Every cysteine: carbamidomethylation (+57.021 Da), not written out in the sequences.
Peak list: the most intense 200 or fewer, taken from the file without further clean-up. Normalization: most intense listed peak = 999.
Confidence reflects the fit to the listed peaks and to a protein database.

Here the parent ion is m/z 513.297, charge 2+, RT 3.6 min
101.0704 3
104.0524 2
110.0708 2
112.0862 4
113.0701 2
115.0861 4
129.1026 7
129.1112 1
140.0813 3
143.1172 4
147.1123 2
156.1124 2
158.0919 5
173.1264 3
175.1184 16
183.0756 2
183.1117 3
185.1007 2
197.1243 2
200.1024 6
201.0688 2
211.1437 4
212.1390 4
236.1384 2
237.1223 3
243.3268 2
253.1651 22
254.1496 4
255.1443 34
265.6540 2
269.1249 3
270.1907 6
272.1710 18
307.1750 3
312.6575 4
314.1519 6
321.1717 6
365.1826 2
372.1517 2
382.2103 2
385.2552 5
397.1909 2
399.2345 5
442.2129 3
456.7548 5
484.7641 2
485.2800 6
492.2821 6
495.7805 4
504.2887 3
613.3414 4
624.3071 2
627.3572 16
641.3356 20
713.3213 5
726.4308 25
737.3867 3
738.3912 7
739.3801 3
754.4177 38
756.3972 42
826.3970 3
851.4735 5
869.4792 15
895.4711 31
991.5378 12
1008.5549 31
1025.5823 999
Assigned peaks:
- y1 +R, 175.1184
- y2 +P, 272.1710
- y3 +L, 385.2552
- y5 +NQ, 627.3572
- y6 +E, 756.3972
- y7++ +R, 456.7548
- b2 +LR, 270.1907
- b3 +E, 399.2345
- b5 +NQ, 641.3356
- b5++, 321.1717
- b6 +L, 754.4177
- b7 +P, 851.4735
- y1-NH3, 158.0919
- y2-NH3, 255.1443
- y6-H2O, 738.3912
- y7-NH3, 895.4711
- b2-NH3, 253.1651
- b3-NH3, 382.2103
- b5-NH3, 624.3071
- b5-NH3++, 312.6575
- b6-NH3, 737.3867
- a5, 613.3414
- p-H2O++, 504.2887
- p, 1025.5823
- immonium Q, 101.0704
- immonium R-NH3, 112.0862
Peptide: LRENQLPR, 0.99
Chemical formula: C43H76N16O13
Bond coverage: 6 of 7
Order not fixed by the main ion series: N4-Q5

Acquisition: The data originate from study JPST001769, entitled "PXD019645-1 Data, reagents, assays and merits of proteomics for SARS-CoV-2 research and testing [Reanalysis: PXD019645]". Proteins were subjected to digestion with trypsin. Source instrument: Orbitrap Fusion Lumos.